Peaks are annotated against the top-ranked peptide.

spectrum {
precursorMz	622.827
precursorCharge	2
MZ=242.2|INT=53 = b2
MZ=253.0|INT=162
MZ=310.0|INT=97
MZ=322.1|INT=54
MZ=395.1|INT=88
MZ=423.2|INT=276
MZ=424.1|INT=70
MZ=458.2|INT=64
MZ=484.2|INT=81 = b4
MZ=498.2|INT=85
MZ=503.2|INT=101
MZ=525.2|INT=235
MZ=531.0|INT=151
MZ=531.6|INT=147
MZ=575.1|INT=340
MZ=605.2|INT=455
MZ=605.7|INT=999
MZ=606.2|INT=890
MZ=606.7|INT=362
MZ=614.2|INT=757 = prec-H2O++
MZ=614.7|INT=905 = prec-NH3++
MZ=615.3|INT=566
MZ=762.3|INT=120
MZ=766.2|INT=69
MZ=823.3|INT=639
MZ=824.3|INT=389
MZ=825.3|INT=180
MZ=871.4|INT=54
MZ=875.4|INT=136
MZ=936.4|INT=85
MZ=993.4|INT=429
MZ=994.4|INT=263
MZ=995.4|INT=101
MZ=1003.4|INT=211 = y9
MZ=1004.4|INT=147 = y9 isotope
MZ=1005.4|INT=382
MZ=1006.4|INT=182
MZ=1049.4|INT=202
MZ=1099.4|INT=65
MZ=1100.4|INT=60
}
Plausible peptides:
#1 LQEILNESNGK, toss-up

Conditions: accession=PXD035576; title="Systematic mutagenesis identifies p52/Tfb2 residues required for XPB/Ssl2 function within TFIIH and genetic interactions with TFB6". The sample was prepared from Saccharomyces cerevisiae. Proteolytic enzyme: trypsin. Instrument used: Orbitrap Eclipse. Fragment masses are of low resolution, good to about 0.5 m/z.